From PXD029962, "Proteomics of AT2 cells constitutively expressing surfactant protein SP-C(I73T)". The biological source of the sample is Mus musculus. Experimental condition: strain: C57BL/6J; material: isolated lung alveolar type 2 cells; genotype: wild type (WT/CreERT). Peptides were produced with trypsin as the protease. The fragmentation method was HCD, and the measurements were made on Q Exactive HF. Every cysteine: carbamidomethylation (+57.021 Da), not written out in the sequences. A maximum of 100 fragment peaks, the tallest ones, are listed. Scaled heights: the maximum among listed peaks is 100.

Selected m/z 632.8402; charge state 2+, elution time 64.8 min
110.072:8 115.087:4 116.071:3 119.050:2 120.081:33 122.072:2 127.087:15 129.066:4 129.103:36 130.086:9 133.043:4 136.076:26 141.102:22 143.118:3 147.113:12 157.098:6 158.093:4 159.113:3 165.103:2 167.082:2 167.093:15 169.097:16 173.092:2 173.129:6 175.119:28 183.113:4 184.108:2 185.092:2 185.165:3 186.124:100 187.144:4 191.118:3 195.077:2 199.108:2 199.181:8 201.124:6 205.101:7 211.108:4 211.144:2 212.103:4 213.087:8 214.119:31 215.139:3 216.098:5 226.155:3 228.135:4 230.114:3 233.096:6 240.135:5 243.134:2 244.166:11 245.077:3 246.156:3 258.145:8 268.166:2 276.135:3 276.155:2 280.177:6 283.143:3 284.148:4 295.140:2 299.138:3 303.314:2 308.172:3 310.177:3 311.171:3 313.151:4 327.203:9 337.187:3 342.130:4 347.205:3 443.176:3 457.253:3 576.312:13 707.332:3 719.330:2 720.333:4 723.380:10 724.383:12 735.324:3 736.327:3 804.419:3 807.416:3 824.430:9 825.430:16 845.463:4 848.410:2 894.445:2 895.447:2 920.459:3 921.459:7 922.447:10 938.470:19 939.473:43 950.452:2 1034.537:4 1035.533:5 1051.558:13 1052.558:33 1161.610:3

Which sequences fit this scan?
NVINTFTQTAR
Certainty: 0.99

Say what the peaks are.
120.081	immonium F
158.093	y1-NH3
175.119	y1
186.124	a2
214.119	b2
246.156	y2
310.177	b3-NH3
327.203	b3
347.205	y3
457.253	y4-H2O
576.312	y5
723.380	y6
824.430	y7
920.459	y8-H2O
938.470	y8
1034.537	y9-NH3
1035.533	y9-NH3 isotope
1051.558	y9

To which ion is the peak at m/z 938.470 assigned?
The peak at m/z 938.470 comes from y8, that is, the last 8 residues (NTFTQTAR), charge 1+.